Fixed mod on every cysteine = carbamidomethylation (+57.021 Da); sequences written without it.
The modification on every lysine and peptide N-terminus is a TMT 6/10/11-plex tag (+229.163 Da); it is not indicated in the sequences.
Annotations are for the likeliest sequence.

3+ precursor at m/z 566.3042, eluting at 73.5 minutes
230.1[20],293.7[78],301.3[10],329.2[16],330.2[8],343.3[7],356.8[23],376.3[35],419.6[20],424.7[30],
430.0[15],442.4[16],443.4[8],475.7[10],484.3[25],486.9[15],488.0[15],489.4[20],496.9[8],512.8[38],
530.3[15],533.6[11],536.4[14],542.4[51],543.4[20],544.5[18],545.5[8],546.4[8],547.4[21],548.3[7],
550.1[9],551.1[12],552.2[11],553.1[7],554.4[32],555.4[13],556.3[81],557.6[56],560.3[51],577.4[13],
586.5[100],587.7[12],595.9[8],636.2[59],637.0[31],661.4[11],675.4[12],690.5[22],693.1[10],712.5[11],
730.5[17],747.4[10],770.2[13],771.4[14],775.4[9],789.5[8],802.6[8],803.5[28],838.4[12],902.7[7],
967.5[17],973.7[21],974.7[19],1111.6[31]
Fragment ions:
y1 376.3
y2 489.4
y3 586.5
y3^2 293.7
y5 730.5
b4 675.4
b5 838.4
b5^2 419.6
b6 967.5
b6^2 484.3
b7^2 512.8
b8 1111.6
b8^2 556.3
b8-H2O^2 547.4
b9-H2O^2 595.9
p-H2O^3 560.3
y3 13C 587.7
Matches:
1. EAMNYEGSPIK	confident, 99%
PTMs: only the fixed ones; Molecular formula: C69[13C]8H123N15[15N]2O23S; Theoretical neutral mass: 1695.8908 Da; Share of listed intensity explained: 42%; Cleavages seen: 7 of 10; Taxon: Homo sapiens; Peptide ends: one end was not made by the enzyme; Stretches of unproven order: E1-N4

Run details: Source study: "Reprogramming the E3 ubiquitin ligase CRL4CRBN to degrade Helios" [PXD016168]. Species of origin: Homo sapiens. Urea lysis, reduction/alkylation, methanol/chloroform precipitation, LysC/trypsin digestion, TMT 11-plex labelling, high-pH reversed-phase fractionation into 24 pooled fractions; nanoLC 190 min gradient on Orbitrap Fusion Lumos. Conditions of this sample: run type: fraction series; strain: Jurkat; material: cells; health: T-cell acute lymphoblastic leukemia cell line; time: 4 hours; tmt channels: vehicle (DMSO) x3, ALV1 1 µM, ALV2 1 µM; fraction: 21. Digested with trypsin. Fragmentation: CID; instrument: Orbitrap Fusion Lumos. Fragments were measured at unit resolution, so match them within 0.5 m/z.